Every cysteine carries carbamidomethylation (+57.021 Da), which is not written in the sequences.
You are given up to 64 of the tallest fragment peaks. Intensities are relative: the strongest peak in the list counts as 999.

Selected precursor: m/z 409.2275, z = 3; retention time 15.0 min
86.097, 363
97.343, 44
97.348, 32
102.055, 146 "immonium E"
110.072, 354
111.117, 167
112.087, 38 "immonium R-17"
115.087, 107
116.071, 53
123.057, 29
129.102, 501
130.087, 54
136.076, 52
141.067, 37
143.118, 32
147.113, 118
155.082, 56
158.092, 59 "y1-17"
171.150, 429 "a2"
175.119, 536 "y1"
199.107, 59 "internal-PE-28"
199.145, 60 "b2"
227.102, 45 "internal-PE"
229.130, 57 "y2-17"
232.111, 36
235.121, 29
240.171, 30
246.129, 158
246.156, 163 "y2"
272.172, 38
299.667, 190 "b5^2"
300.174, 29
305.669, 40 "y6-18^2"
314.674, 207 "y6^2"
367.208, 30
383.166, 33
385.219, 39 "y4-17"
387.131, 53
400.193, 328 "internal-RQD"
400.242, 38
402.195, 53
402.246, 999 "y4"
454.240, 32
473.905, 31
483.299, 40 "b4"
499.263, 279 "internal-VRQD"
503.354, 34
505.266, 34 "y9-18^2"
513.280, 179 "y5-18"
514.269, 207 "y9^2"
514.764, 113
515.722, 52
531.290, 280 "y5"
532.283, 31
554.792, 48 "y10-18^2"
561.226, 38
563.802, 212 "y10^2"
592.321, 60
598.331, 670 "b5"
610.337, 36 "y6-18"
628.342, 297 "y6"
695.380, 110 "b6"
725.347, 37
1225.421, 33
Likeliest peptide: VVRQDPEGVAR
Match probability: 99%
Mods: none | Molecular formula: C51H88N18O17 | Monoisotopic mass: 1224.6575 Da | Share of listed intensity explained: 66% | Bonds covered: 8 of 10 | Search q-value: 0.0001 | Measured neutral mass: 1224.661 Da

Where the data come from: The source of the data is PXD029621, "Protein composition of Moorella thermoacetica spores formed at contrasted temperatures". The sample comes from Moorella thermoacetica ATCC 39073. Protease for the digest: trypsin. Which instrument and fragmentation? Exactive Plus and HCD.